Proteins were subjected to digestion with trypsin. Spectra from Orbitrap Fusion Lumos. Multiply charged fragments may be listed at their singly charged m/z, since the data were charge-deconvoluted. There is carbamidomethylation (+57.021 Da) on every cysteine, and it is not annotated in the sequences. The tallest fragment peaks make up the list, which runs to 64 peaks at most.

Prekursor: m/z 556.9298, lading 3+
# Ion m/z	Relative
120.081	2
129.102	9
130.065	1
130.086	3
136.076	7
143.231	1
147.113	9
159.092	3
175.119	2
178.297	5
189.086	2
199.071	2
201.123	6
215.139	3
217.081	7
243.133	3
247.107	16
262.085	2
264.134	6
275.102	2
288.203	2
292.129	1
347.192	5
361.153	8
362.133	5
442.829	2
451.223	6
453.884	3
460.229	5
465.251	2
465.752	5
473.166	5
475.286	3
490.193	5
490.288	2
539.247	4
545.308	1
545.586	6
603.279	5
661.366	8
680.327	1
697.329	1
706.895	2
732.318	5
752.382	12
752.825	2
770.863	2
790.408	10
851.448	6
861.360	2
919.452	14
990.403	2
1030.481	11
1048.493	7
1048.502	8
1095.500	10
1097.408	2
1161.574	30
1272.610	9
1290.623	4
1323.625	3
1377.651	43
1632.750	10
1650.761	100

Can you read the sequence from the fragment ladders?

Since the precursor at m/z 556.9298 has charge 3+, its neutral mass is 1667.768 Da.

y ladder, starting at 19.018 for water plus a proton, read from the C-terminus:
y1 147.113: +128.095 = K
y3 347.192: +200.079 = possibly A + E
y4 475.286: +128.094 = K
y5 661.366: +186.080 = W
y6 790.408: +129.042 = E
y7 919.452: +129.044 = E
y8 1048.493: +129.041 = E
y9 1161.574: +113.081 = L/I
y10 1290.623: +129.049 = E
y11 1377.651: +87.028 = S
From the final y ion to the whole peptide (MH+): 291.12 = possibly Q + Y

Partial sequence: [291.12 Da]SELEEEWK[200.079 Da]K. I and L are not distinguished.

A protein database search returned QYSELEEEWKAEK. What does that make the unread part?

QY accounts for the 291.12 gap (calc. 291.122).
AE accounts for the 200.079 gap (calc. 200.080).
Peptide mass: 1667.768 Da (calculated).

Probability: 99%
Assigned peaks:
  1377.651 y11
  1161.574 y9
  919.452 y7
  1030.481 y8-H2O
  790.408 y6
  129.102 y1-H2O
  147.113 y1
  1272.610 y10-H2O
  661.366 y5
  361.153 b3-H2O
  217.081 SE internal
  1048.493 y8
  136.076 imm(Y)
  451.223 y7-H2O(2+)
  264.134 a2
  603.279 b5-H2O
  347.192 y3
  490.193 b4-H2O
  732.318 b6-H2O
  460.229 y7(2+)
  362.133 b3-NH3
  1290.623 y10
  215.139 EL-CO internal
  130.086 y1-NH3
  475.286 y4
  243.133 EL internal
  159.092 imm(W)
  990.403 b8-H2O
  275.102 b2-NH3
  770.863 y12(2+)
  189.086 SE-CO internal
  861.360 b7-H2O
  199.071 SE-H2O internal
  752.825 b12-H2O(2+)
  680.327 y11-H2O(2+)
  292.129 b2